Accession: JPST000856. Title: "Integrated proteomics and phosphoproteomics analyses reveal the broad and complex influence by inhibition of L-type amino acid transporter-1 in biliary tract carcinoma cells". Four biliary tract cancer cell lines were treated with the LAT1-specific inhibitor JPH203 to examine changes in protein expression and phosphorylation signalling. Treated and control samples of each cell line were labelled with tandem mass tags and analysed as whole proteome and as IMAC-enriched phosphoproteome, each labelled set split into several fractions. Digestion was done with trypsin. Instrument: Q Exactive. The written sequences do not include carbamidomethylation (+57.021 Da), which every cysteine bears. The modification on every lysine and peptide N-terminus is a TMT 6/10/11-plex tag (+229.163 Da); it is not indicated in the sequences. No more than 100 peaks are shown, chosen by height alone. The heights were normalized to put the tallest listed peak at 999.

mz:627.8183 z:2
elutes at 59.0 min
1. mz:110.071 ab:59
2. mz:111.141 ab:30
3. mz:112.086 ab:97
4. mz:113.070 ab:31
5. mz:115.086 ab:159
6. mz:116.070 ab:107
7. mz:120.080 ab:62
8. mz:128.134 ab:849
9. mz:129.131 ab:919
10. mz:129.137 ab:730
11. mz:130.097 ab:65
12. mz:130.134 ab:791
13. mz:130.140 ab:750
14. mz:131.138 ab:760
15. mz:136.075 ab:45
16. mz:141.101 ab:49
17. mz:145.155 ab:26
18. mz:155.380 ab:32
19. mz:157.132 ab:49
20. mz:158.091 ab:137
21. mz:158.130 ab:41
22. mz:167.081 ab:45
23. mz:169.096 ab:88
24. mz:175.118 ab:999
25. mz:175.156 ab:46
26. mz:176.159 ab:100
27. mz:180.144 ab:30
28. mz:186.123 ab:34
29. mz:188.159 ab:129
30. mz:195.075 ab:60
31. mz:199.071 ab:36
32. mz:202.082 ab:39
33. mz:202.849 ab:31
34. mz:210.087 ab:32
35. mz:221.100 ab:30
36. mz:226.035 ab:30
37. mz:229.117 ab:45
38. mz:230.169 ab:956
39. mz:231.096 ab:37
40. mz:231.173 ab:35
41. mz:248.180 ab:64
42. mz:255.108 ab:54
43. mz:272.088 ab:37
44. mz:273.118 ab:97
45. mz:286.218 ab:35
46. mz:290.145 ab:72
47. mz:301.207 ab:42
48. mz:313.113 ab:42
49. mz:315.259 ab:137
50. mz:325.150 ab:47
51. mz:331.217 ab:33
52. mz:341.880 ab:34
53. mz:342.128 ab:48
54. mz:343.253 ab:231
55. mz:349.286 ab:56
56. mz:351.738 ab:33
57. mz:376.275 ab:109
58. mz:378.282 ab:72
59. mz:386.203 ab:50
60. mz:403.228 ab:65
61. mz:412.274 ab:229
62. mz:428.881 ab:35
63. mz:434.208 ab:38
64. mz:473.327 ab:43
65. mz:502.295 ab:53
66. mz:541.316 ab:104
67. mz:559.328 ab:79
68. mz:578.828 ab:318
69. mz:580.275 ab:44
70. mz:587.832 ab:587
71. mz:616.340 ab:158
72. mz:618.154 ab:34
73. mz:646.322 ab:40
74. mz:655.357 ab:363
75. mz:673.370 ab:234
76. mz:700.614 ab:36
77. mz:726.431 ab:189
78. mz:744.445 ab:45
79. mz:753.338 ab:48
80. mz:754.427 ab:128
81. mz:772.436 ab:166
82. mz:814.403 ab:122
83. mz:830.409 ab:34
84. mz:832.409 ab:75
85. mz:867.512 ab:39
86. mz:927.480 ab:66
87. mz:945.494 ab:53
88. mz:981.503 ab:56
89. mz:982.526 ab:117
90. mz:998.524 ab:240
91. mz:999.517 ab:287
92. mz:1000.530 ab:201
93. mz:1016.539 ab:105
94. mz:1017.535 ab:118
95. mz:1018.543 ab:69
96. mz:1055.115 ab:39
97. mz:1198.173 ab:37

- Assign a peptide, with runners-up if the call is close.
  LS[Phospho]ENVIDR (99%)

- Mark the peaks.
  175.118 [y1] | 290.145 [y2] | 403.228 [y3] | 502.295 [y4] | 616.340 [y5] | 343.253 [b1] | 753.338 [b4] | 158.091 [y1-17] | 273.118 [y2-17] | 386.203 [y3-17] | 814.403 [y7-98] | 412.274 [b2-98] | 541.316 [b3-98] | 655.357 [b4-98] | 754.427 [b5-98] | 867.512 [b6-98] | 315.259 [a1] | 578.828 [precursor-98(2+)] | 112.086 [imm(R-17)] | 230.169 [intact tag] | 128.134 [reporter] | 129.131 [reporter] | 129.137 [reporter] | 130.134 [reporter] | 130.140 [reporter] | 131.138 [reporter] | 231.173 [intact tag+i]

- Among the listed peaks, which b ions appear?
  b1 and b4.

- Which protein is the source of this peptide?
  MICOS complex subunit MIC19 (CHCHD3, Q9NX63), residues 28 to 35.

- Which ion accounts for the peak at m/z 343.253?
  That's b1 at m/z 343.253, in other words the first residue (L), charge 1+.